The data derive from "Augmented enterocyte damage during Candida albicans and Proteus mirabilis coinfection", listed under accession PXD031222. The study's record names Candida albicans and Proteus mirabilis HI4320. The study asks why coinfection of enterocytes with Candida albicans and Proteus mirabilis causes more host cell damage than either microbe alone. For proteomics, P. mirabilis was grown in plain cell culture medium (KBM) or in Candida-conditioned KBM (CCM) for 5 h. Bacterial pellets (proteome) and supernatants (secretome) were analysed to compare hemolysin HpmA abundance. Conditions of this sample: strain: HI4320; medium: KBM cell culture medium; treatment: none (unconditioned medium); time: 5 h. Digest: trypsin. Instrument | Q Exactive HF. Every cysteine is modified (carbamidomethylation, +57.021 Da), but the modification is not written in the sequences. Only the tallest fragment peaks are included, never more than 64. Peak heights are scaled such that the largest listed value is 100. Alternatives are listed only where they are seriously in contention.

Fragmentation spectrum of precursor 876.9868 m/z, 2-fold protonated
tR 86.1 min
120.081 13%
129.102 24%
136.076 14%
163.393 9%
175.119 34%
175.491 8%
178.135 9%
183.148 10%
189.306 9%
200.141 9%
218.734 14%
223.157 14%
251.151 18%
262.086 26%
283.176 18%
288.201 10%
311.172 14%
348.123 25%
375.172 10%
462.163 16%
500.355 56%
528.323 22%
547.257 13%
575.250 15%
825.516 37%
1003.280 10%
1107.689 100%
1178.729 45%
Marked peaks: 175.119 y1 +R, 288.201 y2 +L, 500.355 y4 +VI, 825.516 y7 +PLD, 1107.689 y10 +PGK, 1178.729 y11 +A, 348.123 b3 +AEM[+15.9949], 462.163 b4 +N, 575.250 b5 +I, 547.257 a5, 262.086 M[+15.9949]N internal, 283.176 PGK internal, 375.172 M[+15.9949]NI internal
Possible sequences: {"AEM[+15.9949]NIAPGKPLDVILR": "confident"}
Monoisotopic mass: 1751.9604 Da; Precursor error: -0.8 ppm; Bond coverage: 8 of 15; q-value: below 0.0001; Source protein: Valine--tRNA ligase (valS, B4F2M9); Species: Proteus mirabilis; Precursor neutral mass: 1751.959 Da